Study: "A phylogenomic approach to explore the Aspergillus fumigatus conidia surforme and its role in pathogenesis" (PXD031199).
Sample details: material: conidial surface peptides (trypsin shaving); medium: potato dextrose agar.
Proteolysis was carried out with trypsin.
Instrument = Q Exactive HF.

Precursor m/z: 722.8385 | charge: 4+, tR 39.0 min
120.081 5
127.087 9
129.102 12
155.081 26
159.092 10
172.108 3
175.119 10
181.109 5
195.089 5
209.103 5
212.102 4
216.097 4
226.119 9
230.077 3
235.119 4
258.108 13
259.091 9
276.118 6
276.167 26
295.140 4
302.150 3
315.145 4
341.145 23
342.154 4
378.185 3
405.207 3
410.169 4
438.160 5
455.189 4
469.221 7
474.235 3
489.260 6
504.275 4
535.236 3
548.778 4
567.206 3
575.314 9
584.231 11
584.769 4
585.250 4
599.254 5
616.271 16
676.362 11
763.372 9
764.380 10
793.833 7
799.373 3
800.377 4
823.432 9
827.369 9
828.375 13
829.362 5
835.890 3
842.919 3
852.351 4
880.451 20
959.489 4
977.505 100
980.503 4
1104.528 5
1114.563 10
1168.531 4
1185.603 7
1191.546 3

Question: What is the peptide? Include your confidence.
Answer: {"PGADNEPNGHTNGANGTVAHPGFTAVETR": 0.99}

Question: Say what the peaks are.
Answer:
mz,ion
175.119,y1
276.167,y2
405.207,y3
504.275,y4
575.314,y5
676.362,y6
823.432,y7
880.451,y8
977.505,y9
489.260,y9²⁺
1114.563,y10
1185.603,y11
842.919,y17²⁺
1104.528,y22²⁺
155.081,b2
226.119,b3
341.145,b4
455.189,b5
584.231,b6
852.351,b9
959.489,y9-H2O
548.778,y10-H2O²⁺
438.160,b5-NH3
567.206,b6-NH3
793.833,b17-H2O²⁺
127.087,a2
181.109,internal AH-CO
195.089,internal GH
209.103,internal AH
212.102,internal PN
216.097,internal TN
230.077,internal DN
235.119,internal HP
302.150,internal PGF
474.235,internal PGFTA
120.081,immonium F

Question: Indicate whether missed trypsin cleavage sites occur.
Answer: No, none.

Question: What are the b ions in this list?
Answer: b2, b3, b4, b5, b6 and b9.

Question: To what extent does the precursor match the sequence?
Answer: Against the calculated m/z of 722.8381, the error is +0.5 ppm.